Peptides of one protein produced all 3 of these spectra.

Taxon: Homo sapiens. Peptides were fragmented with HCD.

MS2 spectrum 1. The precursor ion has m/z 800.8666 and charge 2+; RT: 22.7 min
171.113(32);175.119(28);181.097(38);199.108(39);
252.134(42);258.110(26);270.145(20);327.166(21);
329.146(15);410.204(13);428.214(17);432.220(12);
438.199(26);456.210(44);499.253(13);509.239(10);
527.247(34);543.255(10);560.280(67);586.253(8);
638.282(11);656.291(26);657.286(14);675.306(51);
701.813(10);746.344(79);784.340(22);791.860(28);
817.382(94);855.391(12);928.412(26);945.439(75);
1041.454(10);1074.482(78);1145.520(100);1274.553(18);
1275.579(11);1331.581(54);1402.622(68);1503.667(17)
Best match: PTAGEAEQAADQQER
ID confidence: 99%
Other candidates: nothing close
Peaks accounted for:
m/z 171.113: a2
m/z 175.119: y1
m/z 181.097: b2-18
m/z 199.108: b2
m/z 252.134: b3-18
m/z 258.110: int(EQ)
m/z 270.145: b3
m/z 327.166: b4
m/z 329.146: int(AEQ)
m/z 428.214: a5
m/z 432.220: y3
m/z 438.199: b5-18
m/z 456.210: b5
m/z 499.253: a6
m/z 509.239: b6-18
m/z 527.247: b6
m/z 543.255: y4-17
m/z 560.280: y4
m/z 638.282: b7-18
m/z 656.291: b7
m/z 675.306: y5
m/z 701.813: y13^2+
m/z 746.344: y6
m/z 791.860: prec-18^2+
m/z 817.382: y7
m/z 855.391: b9
m/z 928.412: y8-17
m/z 945.439: y8
m/z 1041.454: b11
m/z 1074.482: y9
m/z 1145.520: y10
m/z 1274.553: y11
m/z 1331.581: y12
m/z 1402.622: y13
m/z 1503.667: y14

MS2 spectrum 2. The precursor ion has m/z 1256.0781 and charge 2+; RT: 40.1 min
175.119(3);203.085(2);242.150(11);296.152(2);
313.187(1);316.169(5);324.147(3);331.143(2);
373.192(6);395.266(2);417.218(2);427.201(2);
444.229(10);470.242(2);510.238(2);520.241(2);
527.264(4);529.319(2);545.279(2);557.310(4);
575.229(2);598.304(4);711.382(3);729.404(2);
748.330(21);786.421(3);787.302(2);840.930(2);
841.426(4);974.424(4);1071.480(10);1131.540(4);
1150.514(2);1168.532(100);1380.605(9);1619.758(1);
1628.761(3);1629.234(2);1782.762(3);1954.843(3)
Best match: LQMAITAGSEEPDPPPEPMSEER
ID confidence: 99%
Other candidates: nothing close
Peaks accounted for:
m/z 175.119: y1
m/z 203.085: int(MA)
m/z 242.150: b2
m/z 316.169: int(MAI)
m/z 331.143: int(QMA)
m/z 373.192: b3
m/z 417.218: int(MAIT)
m/z 427.201: b4-17
m/z 444.229: b4
m/z 520.241: y4
m/z 529.319: a5
m/z 557.310: b5
m/z 711.382: b7-18
m/z 729.404: b7
m/z 748.330: y6
m/z 786.421: b8
m/z 974.424: y8
m/z 1071.480: y9
m/z 1131.540: b11
m/z 1150.514: y10-18
m/z 1168.532: y10
m/z 1380.605: y12
m/z 1782.762: y16
m/z 1954.843: y18

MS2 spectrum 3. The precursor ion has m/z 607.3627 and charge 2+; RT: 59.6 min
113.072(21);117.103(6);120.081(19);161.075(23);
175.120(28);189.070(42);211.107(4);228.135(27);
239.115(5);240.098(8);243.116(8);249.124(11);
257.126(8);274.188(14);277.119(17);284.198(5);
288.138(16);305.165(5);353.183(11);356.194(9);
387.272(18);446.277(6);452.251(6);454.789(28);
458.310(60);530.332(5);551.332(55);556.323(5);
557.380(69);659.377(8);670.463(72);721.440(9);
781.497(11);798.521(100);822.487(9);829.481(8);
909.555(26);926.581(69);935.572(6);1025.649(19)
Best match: GMVQQLVALVR
ID confidence: 99%
Other candidates: nothing close
Peaks accounted for:
m/z 161.075: a2
m/z 175.120: y1
m/z 189.070: b2
m/z 228.135: int(VQ)
m/z 257.126: int(QQ)
m/z 274.188: y2
m/z 284.198: int(LVA)
m/z 288.138: b3
m/z 356.194: int(VQQ)
m/z 387.272: y3
m/z 458.310: y4
m/z 557.380: y5
m/z 670.463: y6
m/z 781.497: y7-17
m/z 798.521: y7
m/z 909.555: y8-17
m/z 926.581: y8
m/z 1025.649: y9

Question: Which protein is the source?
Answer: Hsp70-binding protein 1 (HSPBP1, Q9NZL4).

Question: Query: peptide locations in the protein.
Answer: LQMAITAGSEEPDPPPEPMSEER (49-71), PTAGEAEQAADQQER (106-120), GMVQQLVALVR (272-282).

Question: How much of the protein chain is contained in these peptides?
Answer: 49 of 359 residues (14%).